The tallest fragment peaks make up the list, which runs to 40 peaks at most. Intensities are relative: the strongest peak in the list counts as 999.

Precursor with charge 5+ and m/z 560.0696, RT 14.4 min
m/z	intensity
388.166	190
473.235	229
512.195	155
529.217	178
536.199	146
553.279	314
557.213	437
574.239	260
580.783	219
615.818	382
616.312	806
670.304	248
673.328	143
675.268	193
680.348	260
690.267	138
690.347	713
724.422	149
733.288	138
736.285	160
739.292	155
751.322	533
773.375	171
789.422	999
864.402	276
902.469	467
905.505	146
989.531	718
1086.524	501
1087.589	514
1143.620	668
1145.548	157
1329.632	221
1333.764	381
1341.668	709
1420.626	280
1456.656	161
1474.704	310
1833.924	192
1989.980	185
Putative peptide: QQMWISKQEYDESGPSIVHRKCF
P(correct): 90%
Modifications: none
Calculated mass: 2795.3160 Da
Observed mass: 2795.312 Da
Explained peaks:
388.166	190	b3+
473.235	229	internal-SKQE
512.195	155	?
529.217	178	?
536.199	146	internal-QEYD
553.279	314	?
557.213	437	b4-NH3+
574.239	260	b4+
580.783	219	?
615.818	382	y11++
616.312	806	?
670.304	248	b5-NH3+
673.328	143	y5-NH3+
675.268	193	?
680.348	260	y12++
690.267	138	?
690.347	713	y5+
724.422	149	?
733.288	138	?
736.285	160	?
739.292	155	?
751.322	533	?
773.375	171	?
789.422	999	y6+
864.402	276	?
902.469	467	b7+
905.505	146	?
989.531	718	y8+
1086.524	501	?
1087.589	514	?
1143.620	668	y10+
1145.548	157	?
1329.632	221	?
1333.764	381	?
1341.668	709	y12-H2O+
1420.626	280	b11-NH3+
1456.656	161	?
1474.704	310	y13+
1833.924	192	?
1989.980	185	?

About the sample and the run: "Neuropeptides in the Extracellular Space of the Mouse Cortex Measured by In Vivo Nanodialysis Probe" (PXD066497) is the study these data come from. Source organism: Mus musculus. Digestion: none; peptides measured without protease treatment. What were the spectra measured on? timsTOF Pro.